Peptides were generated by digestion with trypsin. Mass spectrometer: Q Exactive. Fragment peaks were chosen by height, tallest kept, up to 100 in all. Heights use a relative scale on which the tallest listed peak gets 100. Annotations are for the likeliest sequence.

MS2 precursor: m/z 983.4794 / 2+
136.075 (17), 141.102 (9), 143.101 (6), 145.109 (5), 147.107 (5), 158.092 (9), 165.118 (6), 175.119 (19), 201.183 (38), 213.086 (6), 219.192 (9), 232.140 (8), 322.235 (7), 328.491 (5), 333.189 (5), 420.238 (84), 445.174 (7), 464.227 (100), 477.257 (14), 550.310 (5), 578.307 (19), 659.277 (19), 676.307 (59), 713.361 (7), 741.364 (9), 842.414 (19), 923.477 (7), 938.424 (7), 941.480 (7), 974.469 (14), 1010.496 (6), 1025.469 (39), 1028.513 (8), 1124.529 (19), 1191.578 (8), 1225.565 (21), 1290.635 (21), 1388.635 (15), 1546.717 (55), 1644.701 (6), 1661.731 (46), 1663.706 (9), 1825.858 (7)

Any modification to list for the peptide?
Yes. Modification entry: an iTRAQ 8-plex tag on the N-terminus.

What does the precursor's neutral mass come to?
Evaluating 2 × (m/z − 1.00728) gives 1964.944 Da.

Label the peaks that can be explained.
136.075: imm Y, 158.092: y1-NH3, 175.119: y1, 213.086: internal PD, 232.140: y2, 420.238: b1, 477.257: b2, 550.310: a3, 578.307: b3, 741.364: b4, 842.414: b5, 923.477: b6-H2O, 938.424: y8, 941.480: b6, 974.469: p-H2O^2, 1010.496: b7-H2O, 1025.469: y9, 1028.513: b7, 1124.529: y10, 1191.578: b8, 1225.565: y11, 1388.635: y12, 1546.717: y14

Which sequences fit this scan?
(itraq8)-DGTYTVSYLPDMSGR - 0.99

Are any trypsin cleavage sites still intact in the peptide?
No missed sites.

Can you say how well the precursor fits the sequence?
Compared with the calculated m/z (983.4801), the error amounts to -0.7 ppm.

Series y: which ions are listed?
y1, y2, y8, y9, y10, y11, y12 and y14.